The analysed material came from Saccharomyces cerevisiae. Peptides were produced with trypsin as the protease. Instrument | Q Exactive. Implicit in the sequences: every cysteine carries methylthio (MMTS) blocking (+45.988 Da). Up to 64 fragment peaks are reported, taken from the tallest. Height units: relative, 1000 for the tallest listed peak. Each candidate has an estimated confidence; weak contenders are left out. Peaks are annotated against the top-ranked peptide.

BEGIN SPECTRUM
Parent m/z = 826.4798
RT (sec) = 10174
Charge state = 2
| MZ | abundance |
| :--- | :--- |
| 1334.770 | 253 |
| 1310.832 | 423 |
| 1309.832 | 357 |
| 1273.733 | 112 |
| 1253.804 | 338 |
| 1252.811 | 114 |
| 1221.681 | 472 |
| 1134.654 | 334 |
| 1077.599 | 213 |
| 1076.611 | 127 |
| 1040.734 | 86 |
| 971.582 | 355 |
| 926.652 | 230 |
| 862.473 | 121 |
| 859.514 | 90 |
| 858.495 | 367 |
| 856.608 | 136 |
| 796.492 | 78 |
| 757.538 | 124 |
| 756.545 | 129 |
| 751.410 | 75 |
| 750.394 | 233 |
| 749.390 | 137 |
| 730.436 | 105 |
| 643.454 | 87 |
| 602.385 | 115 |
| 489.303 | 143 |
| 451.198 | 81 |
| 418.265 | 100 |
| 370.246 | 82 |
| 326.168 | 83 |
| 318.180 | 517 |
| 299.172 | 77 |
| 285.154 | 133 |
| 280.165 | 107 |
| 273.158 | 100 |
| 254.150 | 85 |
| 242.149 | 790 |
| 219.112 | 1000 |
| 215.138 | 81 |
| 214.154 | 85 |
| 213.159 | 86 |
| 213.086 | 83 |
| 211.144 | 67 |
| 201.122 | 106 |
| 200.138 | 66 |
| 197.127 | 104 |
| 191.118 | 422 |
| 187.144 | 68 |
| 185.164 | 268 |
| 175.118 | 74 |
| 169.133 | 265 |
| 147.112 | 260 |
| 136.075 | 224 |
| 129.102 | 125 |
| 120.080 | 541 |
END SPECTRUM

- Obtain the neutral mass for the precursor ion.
  Using (m/z − 1.00728) × 2, the mass is 1650.945 Da.

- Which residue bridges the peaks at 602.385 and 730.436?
  Subtraction gives 128.051, which matches the residue mass of glutamine (Q) (128.059).

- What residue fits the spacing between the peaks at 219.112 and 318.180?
  They sit 99.068 apart, and that matches valine (V) (residue mass 99.068).

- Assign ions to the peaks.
  y1 +K = 147.112 | y4 +SAL = 418.265 | y5 +A = 489.303 | y6 +L = 602.385 | y7 +Q = 730.436 | y8 +Q = 858.495 | y9 +L = 971.582 | y10 +Y = 1134.654 | y11 +S = 1221.681 | y12 +L = 1334.770 | b2 +AF = 219.112 | b3 +V = 318.180 | y1-H2O = 129.102 | a2 = 191.118 | int VL-CO = 185.164 | int LS = 201.122 | int VL = 213.159 | int LQ-CO = 214.154 | int LQ = 242.149 | imm(F) = 120.080 | imm(Y) = 136.075

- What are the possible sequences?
  1. AFVLSYLQQLASALK	90%